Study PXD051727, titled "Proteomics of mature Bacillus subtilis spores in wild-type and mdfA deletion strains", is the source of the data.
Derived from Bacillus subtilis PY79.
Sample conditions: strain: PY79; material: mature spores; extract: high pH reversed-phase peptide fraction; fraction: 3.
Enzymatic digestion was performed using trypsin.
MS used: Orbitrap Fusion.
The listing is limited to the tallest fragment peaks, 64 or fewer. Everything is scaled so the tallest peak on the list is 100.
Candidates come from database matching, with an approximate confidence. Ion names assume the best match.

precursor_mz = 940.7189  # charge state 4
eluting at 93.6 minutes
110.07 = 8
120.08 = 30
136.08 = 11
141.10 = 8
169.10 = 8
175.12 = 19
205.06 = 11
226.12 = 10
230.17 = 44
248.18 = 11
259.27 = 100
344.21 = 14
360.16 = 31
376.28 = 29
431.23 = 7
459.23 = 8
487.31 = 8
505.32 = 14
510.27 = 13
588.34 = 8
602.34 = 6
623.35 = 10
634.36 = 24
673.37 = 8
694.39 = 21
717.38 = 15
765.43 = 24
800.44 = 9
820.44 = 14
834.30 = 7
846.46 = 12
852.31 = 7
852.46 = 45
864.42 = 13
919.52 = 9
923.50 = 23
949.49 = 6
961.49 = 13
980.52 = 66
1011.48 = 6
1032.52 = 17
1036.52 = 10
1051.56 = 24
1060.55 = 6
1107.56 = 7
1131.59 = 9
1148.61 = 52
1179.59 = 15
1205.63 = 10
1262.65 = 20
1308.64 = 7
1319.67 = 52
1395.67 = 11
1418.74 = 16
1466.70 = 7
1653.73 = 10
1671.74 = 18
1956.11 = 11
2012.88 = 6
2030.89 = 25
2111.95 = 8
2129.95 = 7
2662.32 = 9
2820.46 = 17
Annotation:
175.12	y1 +R
510.27	y4 +YTA
623.35	y5 +I
694.39	y6 +A
765.43	y7 +A
852.46	y8 +S
923.50	y9 +A
980.52	y10 +G
1051.56	y11 +A
1148.61	y12 +P
1205.63	y13 +G
1262.65	y14 +G
1319.67	y15 +G
1418.74	y16 +V
205.06	b2 +M(+15.99)G
852.31	b9
1671.74	b14
2030.89	b17 +PFD
2129.95	b18 +V
1131.59	y12-NH3
834.30	b9-H2O
1653.73	b14-H2O
2012.88	b17-H2O
2111.95	b18-H2O
141.10	internal-PA-CO
169.10	internal-PA
226.12	internal-GPA
360.16	internal-PFD
459.23	internal-PFDV
487.31	internal-K(+229.16)E
602.34	internal-DK(+229.16)E
673.37	internal-ADK(+229.16)E
120.08	imm(F)
136.08	imm(Y)
230.17	tag ion
Candidates, best first: {"M(+15.99)GSGTDASEFADK(+229.16)EPFDVLVVGGGPAGASAAIYTAR": "99%"}
Modified residues: oxidation on M1 and a TMT 6/10/11-plex tag on K13 | Precursor error: +4.4 ppm | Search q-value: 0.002 | From protein: NADH dehydrogenase (ahpF, P42974) | Residues: 194-229 | Species: Bacillus subtilis